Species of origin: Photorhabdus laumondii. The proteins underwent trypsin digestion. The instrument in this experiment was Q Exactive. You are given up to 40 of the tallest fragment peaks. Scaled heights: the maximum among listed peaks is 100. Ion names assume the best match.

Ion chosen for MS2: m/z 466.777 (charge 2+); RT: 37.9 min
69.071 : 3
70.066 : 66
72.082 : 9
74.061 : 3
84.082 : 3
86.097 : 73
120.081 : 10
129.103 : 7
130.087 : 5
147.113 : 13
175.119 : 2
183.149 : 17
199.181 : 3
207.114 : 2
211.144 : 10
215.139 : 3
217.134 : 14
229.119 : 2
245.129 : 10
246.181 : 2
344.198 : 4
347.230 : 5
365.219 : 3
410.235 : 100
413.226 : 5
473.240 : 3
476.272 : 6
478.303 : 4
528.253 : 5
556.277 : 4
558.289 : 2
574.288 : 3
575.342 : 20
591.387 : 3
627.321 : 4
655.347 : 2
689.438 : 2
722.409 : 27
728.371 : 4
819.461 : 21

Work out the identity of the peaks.
147.113 is y_1 +K, 246.181 is y_2 +V, 347.230 is y_3 +T, 476.272 is y_4 +E, 575.342 is y_5 +V, 722.409 is y_6 +F, 819.461 is y_7 +P, 410.235 is y_7++, 211.144 is b_2 +IP, 129.103 is y_1-H2O, 130.087 is y_1-NH3, 183.149 is a_2, 217.134 is internal PF-CO, 229.119 is internal VE, 245.129 is internal PF, 344.198 is internal PFV, 473.240 is internal PFVE, 574.288 is internal PFVET, 70.066 is imm P, 72.082 is imm V, 74.061 is imm T, 84.082 is imm K-NH3, 86.097 is imm L/I, 120.081 is imm F

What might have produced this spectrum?
  IPFVETVK	firm
Apparently also in the isolation window: PLLDSFTVDHTR (3+, m/z 467.58): 175.119 is y_1, 413.226 is y_3, 528.253 is y_4, 627.321 is y_5, 728.371 is y_6